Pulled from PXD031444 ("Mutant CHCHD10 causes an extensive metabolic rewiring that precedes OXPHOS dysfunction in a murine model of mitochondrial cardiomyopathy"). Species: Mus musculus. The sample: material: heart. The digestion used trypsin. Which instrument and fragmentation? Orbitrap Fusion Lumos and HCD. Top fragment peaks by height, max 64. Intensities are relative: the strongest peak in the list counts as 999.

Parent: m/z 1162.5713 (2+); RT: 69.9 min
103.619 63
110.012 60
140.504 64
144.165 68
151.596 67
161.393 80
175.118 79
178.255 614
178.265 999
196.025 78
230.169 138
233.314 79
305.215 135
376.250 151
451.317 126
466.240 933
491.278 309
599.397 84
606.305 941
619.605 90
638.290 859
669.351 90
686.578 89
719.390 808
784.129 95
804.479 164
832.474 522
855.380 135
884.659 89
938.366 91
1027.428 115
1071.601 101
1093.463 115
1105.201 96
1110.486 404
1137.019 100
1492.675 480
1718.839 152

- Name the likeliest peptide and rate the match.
  1) (tmtpro)-ADDLLPLGDQTQDGDFGSR, secure

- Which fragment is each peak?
  y1+ 175.118, intact tag 305.215, b1+ 376.250, y4+ 466.240, b2+ 491.278, b3+ 606.305, y6+ 638.290, b4+ 719.390, a5+ 804.479, b5+ 832.474, y10-NH3+ 1093.463, y10+ 1110.486, y14+ 1492.675, y16+ 1718.839

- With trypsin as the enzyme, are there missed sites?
  It has none.

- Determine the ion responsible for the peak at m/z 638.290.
  Assignment for m/z 638.290: y6+, i.e. the last 6 residues (GDFGSR), charge 1+.

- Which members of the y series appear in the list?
  y1, y4, y6, y10, y14 and y16.

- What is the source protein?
  U4/U6.U5 tri-snRNP-associated protein 1 (Sart1, Q9Z315), residues 420 to 438.